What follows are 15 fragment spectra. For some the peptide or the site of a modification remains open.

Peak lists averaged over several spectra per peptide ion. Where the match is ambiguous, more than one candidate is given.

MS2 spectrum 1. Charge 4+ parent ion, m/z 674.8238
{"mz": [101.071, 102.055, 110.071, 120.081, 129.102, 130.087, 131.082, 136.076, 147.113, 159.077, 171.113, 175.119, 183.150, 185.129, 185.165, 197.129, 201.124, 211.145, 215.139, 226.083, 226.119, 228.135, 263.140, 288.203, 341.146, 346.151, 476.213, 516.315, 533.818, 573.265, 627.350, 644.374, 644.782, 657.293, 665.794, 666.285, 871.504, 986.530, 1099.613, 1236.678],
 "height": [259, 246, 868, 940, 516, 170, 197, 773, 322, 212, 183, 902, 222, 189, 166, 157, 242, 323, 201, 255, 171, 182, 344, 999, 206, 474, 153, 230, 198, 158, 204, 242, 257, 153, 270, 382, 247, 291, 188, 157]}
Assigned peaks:
288.20  y(2)
175.12  y(1)
110.07  immonium H
136.08  immonium Y
986.53  y(8)
101.07  immonium Q
871.50  y(7)
102.06  immonium E
644.37  y(5)
516.32  y(4)
159.08  b(2)
341.15  PQD internal
627.35  y(5)-NH3
131.08  a(2)
1099.61  y(9)
171.11  IG internal
228.14  NL internal
226.12  PQ internal
1236.68  y(10)
Matches:
1. ASENM(ox)TPQDYIGHHLN(deam)NLQLDLR (prob. 0.85)
Protein: ATP synthase subunit a (atpB, P0AB98)
Taxon: Escherichia coli

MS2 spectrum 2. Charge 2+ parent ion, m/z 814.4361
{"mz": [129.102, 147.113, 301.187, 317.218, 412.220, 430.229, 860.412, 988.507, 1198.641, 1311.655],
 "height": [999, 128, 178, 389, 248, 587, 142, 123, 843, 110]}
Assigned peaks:
129.10  y(1)-H2O
1198.64  y(11)
430.23  b(4)
317.22  y(3)
412.22  b(4)-H2O
301.19  b(3)
860.41  y(8)
147.11  y(1)
988.51  y(9)
1311.66  b(12)
Matches:
1. ATKEPIKNEANN(deam)GLK (prob. 0.90)
Protein: Peptidyl-prolyl cis-trans isomerase B (ppiB, P23869)
Taxon: Escherichia coli

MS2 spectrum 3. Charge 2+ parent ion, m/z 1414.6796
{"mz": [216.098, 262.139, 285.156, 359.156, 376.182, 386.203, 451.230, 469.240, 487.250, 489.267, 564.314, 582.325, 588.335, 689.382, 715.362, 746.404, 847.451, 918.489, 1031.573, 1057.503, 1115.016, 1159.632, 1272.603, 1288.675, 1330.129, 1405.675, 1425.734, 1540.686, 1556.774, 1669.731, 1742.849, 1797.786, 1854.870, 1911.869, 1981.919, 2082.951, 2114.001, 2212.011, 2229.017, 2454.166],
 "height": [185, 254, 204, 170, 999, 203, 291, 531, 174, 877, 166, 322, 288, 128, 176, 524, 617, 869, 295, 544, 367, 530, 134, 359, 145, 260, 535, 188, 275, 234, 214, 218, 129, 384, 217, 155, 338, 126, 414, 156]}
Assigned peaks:
376.18  y(3)
489.27  y(4)
918.49  y(9)
847.45  y(8)
1057.50  y(20)^2+
1425.73  y(14)
469.24  b(5)-H2O
1159.63  y(12)
746.40  y(7)
2229.02  y(21)
1115.02  y(21)^2+
1288.68  y(13)
2114.00  y(20)
582.33  b(6)-H2O
1031.57  y(10)
588.34  y(5)
1556.77  y(15)
1405.68  precursor-H2O^2+
262.14  y(2)
1669.73  b(15)
1797.79  b(17)
1981.92  b(19)
1742.85  y(16)
285.16  b(3)
386.20  b(4)
1540.69  b(14)
216.10  NT internal
715.36  b(7)
487.25  b(5)
359.16  y(3)-NH3
2082.95  b(20)
689.38  y(6)
2212.01  y(21)-NH3
Matches:
1. AVNTTLN(deam)GGEQWMHEGAIATGTVINDK (prob. 0.99)
Protein: Antigen 43 (flu, P39180)
Taxon: Escherichia coli

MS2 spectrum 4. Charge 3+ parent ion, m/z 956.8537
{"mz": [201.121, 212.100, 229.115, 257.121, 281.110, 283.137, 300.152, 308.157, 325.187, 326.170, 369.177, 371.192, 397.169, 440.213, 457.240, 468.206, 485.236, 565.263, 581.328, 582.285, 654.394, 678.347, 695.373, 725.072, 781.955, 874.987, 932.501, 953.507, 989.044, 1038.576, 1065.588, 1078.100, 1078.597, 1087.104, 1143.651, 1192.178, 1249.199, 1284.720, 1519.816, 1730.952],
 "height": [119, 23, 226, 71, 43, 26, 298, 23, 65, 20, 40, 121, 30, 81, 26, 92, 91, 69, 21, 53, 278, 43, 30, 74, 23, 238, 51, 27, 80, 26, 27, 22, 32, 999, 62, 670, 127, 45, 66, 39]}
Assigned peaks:
1087.10  y(21)^2+
1192.18  y(23)^2+
300.15  b(3)
654.39  y(6)
874.99  y(17)^2+
229.12  b(2)
371.19  b(4)
201.12  a(2)
468.21  b(5)-H2O
989.04  y(19)^2+
565.26  b(6)-H2O
1143.65  y(22)^2+
932.50  y(18)^2+
678.35  b(7)-H2O
1730.95  y(17)-H2O
1078.60  y(21)-NH3^2+
953.51  y(9)
1038.58  y(20)^2+
781.96  y(15)^2+
1078.10  y(21)-H2O^2+
326.17  N(deam)PI internal
Matches:
1. DLAAN(deam)PIPVLDGELVGALRPSDAPLTPR (prob. 0.90)
Protein: FMN-dependent NADH:quinone oxidoreductase (azoR, P41407)
Taxon: Escherichia coli

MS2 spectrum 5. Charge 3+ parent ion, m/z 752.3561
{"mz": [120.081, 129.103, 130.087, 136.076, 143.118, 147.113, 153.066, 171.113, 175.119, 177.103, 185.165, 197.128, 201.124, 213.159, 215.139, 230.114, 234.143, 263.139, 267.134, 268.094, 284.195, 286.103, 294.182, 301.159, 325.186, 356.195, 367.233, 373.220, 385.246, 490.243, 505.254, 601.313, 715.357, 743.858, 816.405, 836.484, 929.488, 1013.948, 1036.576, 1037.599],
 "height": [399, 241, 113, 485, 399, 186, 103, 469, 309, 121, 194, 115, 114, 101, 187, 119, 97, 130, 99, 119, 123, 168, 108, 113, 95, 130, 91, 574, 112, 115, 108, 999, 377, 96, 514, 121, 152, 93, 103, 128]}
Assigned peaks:
601.31  y(5)
373.22  y(3)
171.11  b(2)
143.12  a(2)
715.36  y(6)
175.12  y(1)
185.17  VI-CO internal
215.14  IT internal
929.49  y(8)
356.20  y(3)-NH3
284.20  b(3)
230.11  TQ internal
197.13  IT-H2O internal
301.16  y(5)^2+
385.25  b(4)
213.16  VI internal
367.23  b(4)-H2O
Matches:
1. AVITATQMM(ox)ESM(ox)ITNPMPTR (prob. 0.35)
2. AVITATQM(ox)MESM(ox)ITNPMPTR (prob. 0.30)
3. AVITATQM(ox)M(ox)ESMITNPMPTR (prob. 0.25)
The doubt is over which residue is modified.
Protein: Pyruvate kinase II (pykA, P21599)
Taxon: Escherichia coli

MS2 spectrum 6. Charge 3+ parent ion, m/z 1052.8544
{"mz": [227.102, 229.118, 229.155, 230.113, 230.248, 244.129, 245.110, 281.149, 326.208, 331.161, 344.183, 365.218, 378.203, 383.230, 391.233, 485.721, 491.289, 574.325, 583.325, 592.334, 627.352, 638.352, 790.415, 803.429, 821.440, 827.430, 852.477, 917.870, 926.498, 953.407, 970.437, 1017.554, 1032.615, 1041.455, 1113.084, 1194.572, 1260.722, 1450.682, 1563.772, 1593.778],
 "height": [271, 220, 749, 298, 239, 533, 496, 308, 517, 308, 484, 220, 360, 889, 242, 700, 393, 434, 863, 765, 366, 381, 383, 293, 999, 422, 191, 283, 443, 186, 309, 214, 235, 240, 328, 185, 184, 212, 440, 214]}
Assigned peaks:
1563.77  b(16)
1041.46  y(8)
229.12  b(2)
1593.78  y(14)
1450.68  b(15)
1194.57  b(12)
Matches:
1. DLANALDTSHGVGAQLPLTAAVM(ox)EM(ox)MQALR (prob. 0.20)
2. DLANALDTSHGVGAQLPLTAAVM(ox)EMM(ox)QALR (prob. 0.20)
3. DLANALDTSHGVGAQLPLTAAVMEM(ox)M(ox)QALR (prob. 0.15)
The doubt is over which residue is modified.

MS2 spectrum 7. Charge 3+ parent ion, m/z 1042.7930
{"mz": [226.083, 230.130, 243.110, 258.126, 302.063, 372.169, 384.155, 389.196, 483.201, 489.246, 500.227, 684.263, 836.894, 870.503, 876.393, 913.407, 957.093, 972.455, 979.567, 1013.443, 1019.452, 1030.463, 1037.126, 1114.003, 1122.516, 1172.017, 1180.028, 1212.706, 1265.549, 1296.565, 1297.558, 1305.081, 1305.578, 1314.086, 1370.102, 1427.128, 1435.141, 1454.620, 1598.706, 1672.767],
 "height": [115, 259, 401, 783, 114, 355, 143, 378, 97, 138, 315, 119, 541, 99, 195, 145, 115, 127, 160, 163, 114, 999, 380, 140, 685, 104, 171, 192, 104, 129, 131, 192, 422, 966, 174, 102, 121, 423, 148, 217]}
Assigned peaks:
1030.46  y(11)
1314.09  y(26)^2+
258.13  b(2)
1122.52  y(22)^2+
836.89  y(17)^2+
1454.62  b(13)
1305.58  y(26)-NH3^2+
243.11  NQ internal
1037.13  precursor-NH3^3+
372.17  b(3)
500.23  b(4)
230.13  a(2)
1672.77  y(17)
876.39  y(9)
1305.08  y(26)-H2O^2+
1180.03  y(23)^2+
1013.44  y(11)-NH3
384.16  PGNN(deam) internal
1114.00  y(22)-NH3^2+
489.25  y(5)
972.46  y(19)^2+
1435.14  y(28)^2+
957.09  y(28)^3+
1265.55  y(25)^2+
483.20  b(4)-NH3
Matches:
1. AWNQPGNN(deam)GQDRDPWGSSKPGGNSEGNGNK (prob. 0.90)
Protein: Modulator of FtsH protease HflK (hflK, P0ABC7)
Taxon: Escherichia coli

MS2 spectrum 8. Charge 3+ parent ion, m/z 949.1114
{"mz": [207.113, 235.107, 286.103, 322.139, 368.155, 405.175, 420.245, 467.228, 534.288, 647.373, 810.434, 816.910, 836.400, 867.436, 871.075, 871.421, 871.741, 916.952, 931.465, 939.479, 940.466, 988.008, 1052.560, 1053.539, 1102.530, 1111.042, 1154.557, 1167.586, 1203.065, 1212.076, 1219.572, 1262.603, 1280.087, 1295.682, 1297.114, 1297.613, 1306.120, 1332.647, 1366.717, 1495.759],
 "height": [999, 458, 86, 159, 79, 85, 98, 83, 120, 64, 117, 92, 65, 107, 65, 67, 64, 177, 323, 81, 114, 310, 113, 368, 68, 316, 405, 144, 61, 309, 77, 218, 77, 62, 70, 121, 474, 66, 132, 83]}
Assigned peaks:
207.11  a(2)
1306.12  y(24)^2+
235.11  b(2)
1154.56  y(21)^2+
1053.54  y(19)^2+
931.47  y(17)^2+
1111.04  y(20)^2+
988.01  y(18)^2+
1212.08  y(22)^2+
1262.60  y(23)^2+
322.14  b(3)
1167.59  y(10)
1366.72  y(12)
1297.61  y(24)-H2O^2+ isotope
534.29  y(5)
810.43  y(7)
1052.56  y(9)
867.44  y(15)^2+
420.25  y(4)
816.91  y(14)^2+
405.18  b(4)-H2O
1495.76  y(13)
939.48  y(8)
368.16  THE internal
1297.11  y(24)-H2O^2+
1102.53  y(20)-NH3^2+
871.42  y(24)^3+ isotope
871.08  y(24)^3+
871.74  y(24)^3+ 2nd isotope
647.37  y(6)
1295.68  y(11)
1203.07  y(22)-H2O^2+
Matches:
1. AYSTDSN(deam)MLGATHEAKDLEYLNSSVK (prob. 0.99)
Protein: Argininosuccinate synthase (argG, P0A6E4)
Taxon: Escherichia coli

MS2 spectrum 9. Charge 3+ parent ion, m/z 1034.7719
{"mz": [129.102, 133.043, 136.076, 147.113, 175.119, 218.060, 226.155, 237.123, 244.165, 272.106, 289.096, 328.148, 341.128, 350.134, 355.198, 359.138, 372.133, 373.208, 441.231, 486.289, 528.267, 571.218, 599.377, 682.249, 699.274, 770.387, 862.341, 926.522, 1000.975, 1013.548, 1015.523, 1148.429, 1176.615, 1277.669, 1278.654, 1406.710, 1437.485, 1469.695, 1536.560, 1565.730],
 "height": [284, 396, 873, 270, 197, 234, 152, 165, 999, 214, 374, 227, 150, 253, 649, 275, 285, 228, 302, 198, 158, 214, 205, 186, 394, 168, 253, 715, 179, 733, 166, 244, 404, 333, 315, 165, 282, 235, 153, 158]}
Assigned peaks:
244.17  y(2)
136.08  immonium Y
1013.55  y(9)
926.52  y(8)
355.20  y(3)-H2O
1176.62  y(10)
133.04  immonium C(cam)
699.27  b(6)
289.10  C(cam)GA internal
1277.67  y(11)
1278.65  y(11) isotope
441.23  PTEL internal
129.10  y(1)-H2O
359.14  b(3)
147.11  y(1)
862.34  b(7)
218.06  C(cam)G internal
373.21  y(3)
328.15  PTE internal
272.11  b(2)
571.22  b(5)
599.38  y(5)
486.29  y(4)
682.25  b(6)-NH3
226.16  y(2)-H2O
341.13  b(3)-H2O
Matches:
1. C(pyrocam)KSPDQYGDN(deam)C(cam)EVC(cam)GATYSPTELIEPK (prob. 0.99)
Protein: Methionine--tRNA ligase (metG, P00959)
Taxon: Escherichia coli

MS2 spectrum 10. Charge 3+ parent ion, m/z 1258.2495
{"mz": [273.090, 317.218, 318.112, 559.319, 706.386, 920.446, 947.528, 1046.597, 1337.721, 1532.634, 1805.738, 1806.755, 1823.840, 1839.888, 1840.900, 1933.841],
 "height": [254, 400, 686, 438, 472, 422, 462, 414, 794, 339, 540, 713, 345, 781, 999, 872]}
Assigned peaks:
1840.90  y(16) isotope
1933.84  b(16)
1337.72  y(12)
1839.89  y(16)
1806.76  b(15) isotope
318.11  b(3)
1805.74  b(15)
706.39  y(6)
947.53  y(8)
559.32  y(5)
920.45  y(16)^2+
1046.60  y(9)
317.22  y(3)
1532.63  b(13)
Matches:
1. DAMFTTSSENREYC(cam)IKPMNC(cam)PGHVQIFNQGLK (prob. 0.90)
Protein: Threonine--tRNA ligase (thrS, P0A8M3)
Taxon: Escherichia coli

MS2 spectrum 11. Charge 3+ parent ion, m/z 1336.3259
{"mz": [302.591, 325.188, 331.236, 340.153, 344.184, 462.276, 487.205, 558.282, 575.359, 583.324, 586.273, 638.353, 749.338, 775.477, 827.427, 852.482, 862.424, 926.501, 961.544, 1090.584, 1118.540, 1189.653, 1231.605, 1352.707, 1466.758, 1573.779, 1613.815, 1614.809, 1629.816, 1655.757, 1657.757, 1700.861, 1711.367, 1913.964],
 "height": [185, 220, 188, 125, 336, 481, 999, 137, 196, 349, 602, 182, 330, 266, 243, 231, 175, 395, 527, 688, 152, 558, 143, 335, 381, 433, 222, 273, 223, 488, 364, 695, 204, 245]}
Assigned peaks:
487.21  b(4)
1700.86  y(15)
1090.58  y(10)
586.27  b(5)
1189.65  y(11)
961.54  y(9)
1655.76  b(15)
462.28  y(4)
1466.76  y(13)
1352.71  y(12)
749.34  b(6)
1614.81  y(14) isotope
775.48  y(7)
1913.96  y(17)
1629.82  y(30)^2+
1613.82  y(14)
1711.37  y(31)^2+
575.36  y(5)
331.24  y(3)
862.42  b(7)
558.28  a(5)
340.15  b(3)-H2O
Matches:
1. DIEEVYLNGDLEHGAPN(deam)ILNVSFNYVEGESLIMALK (prob. 0.60)
2. DIEEVYLN(deam)GDLEHGAPNILNVSFNYVEGESLIMALK (prob. 0.15)
3. DIEEVYLNGDLEHGAPNILN(deam)VSFNYVEGESLIMALK (prob. 0.10)
The doubt is over which residue is modified.
Protein: Cysteine desulfurase IscS (iscS, P0A6B7)
Taxon: Escherichia coli

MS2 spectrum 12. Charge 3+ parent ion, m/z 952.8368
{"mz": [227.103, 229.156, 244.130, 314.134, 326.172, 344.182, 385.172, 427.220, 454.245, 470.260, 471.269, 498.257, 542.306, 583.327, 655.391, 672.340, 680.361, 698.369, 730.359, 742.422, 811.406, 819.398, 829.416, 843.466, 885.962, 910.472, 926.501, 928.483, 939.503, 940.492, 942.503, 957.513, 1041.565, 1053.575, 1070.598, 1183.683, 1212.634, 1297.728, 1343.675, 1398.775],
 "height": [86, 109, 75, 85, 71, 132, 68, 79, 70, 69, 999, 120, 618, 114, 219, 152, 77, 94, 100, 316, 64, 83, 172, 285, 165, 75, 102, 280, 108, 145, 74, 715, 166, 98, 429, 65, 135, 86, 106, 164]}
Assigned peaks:
471.27  y(4)
957.51  y(9)
542.31  y(5)
1070.60  y(10)
742.42  y(7)
843.47  y(8)
928.48  b(9)
655.39  y(6)
829.42  b(8)
1041.57  b(10)
1398.78  y(13)
940.49  y(9)-NH3
1212.63  b(12)
498.26  b(5)
939.50  y(9)-H2O
1053.58  y(10)-NH3
698.37  b(7)
1297.73  y(12)
314.13  PTD internal
427.22  PTDL internal
680.36  b(7)-H2O
910.47  b(9)-H2O
454.25  y(4)-NH3
470.26  y(9)-H2O^2+
385.17  b(4)
1183.68  y(11)
811.41  b(8)-H2O
Matches:
1. APTDLSLMVLGNM(ox)VTNLINTSIAPAQR (prob. 0.99)
Protein: UPF0352 protein YejL (yejL, P0AD24)
Taxon: Escherichia coli

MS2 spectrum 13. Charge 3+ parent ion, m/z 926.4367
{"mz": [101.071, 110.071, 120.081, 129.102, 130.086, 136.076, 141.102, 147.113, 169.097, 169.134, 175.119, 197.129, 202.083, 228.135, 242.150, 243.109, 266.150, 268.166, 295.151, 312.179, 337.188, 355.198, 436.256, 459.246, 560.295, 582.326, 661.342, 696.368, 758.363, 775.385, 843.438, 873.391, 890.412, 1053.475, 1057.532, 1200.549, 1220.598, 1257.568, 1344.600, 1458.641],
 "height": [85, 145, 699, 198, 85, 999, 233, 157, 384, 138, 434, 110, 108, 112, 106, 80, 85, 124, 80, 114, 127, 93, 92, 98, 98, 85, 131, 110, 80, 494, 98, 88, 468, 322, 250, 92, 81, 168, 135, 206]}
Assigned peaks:
136.08  immonium Y
120.08  immonium F
775.39  y(6)
890.41  y(7)
175.12  y(1)
169.10  b(2)
1053.48  y(8)
1057.53  b(10)
141.10  a(2)
1458.64  y(12)
1257.57  y(10)
110.07  immonium H
169.13  PV-CO internal
1344.60  y(11)
661.34  y(5)
337.19  b(4)-H2O
268.17  b(3)
312.18  y(2)
228.14  VQ internal
197.13  PV internal
696.37  b(7)
202.08  NS internal
843.44  b(8)
560.30  y(4)
459.25  y(3)
355.20  b(4)
1200.55  y(9)
436.26  b(5)-H2O
873.39  y(7)-NH3
101.07  immonium Q
582.33  b(6)
1220.60  b(11)
243.11  QN internal
758.36  y(6)-NH3
295.15  y(2)-NH3
Matches:
1. APVSVQNFVDYVNSGFYN(deam)NTTFHR (prob. 0.95)
Protein: Peptidyl-prolyl cis-trans isomerase A (ppiA, P0AFL3)
Taxon: Escherichia coli

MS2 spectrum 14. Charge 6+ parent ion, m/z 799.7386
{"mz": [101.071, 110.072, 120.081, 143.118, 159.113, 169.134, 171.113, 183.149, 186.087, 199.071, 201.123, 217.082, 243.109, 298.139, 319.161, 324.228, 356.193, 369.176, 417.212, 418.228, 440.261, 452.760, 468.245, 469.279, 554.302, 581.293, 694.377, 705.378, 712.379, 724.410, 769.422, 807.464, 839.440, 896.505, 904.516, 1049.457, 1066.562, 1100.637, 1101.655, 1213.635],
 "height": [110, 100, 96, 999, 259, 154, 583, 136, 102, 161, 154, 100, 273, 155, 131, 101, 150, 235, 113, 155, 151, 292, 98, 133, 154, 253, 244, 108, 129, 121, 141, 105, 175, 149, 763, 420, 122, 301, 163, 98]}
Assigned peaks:
143.12  a(2)
904.52  y(8)
171.11  b(2)
1100.64  y(10)
452.76  y(8)^2+
243.11  GGQ internal
581.29  y(5)
694.38  y(6)
369.18  b(4)-H2O
1101.66  y(10) isotope
199.07  ES-H2O internal
418.23  y(4)
356.19  GGQL internal
319.16  y(3)
1066.56  y(20)^2+
101.07  immonium Q
807.46  y(7)
186.09  GQ internal
324.23  PLI internal
110.07  immonium H
217.08  ES internal
468.25  b(5)-H2O
Matches:
1. AVESVGGQLLITADHGNAEQMRDPATGQAHTAHTN(deam)LPVPLIYVGDK (prob. 0.45)
2. AVESVGGQLLITADHGN(deam)AEQMRDPATGQAHTAHTNLPVPLIYVGDK (prob. 0.15)
The doubt is over which residue is modified.

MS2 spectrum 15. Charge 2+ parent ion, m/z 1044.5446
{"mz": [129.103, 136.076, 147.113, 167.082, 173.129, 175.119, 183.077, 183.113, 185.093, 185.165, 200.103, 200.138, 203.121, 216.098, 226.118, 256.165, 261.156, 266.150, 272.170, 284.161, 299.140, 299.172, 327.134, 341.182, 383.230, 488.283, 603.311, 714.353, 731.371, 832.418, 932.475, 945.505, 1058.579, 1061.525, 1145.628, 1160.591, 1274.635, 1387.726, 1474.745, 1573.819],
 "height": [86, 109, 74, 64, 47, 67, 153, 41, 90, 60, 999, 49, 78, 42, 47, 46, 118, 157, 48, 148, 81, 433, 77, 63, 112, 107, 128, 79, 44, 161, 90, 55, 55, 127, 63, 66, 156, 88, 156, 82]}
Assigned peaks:
200.10  b(2)
299.17  b(3)
832.42  y(7)
183.08  b(2)-NH3
603.31  y(5)
261.16  y(2)
488.28  y(4)
129.10  y(1)-H2O
147.11  y(1)
1145.63  y(10)
945.51  y(8)
1058.58  y(9)
731.37  y(6)
Matches:
1. AQVIN(deam)TN(deam)SLSLITQN(deam)NINK (prob. 0.90)
2. AQVIN(deam)TN(deam)SLSLITQNN(deam)INK (prob. 0.05)
The doubt is over which residue is modified.
Protein: Flagellin (fliC, P04949)
Taxon: Escherichia coli

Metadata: Organism: Escherichia coli. Fragmentation technique: HCD.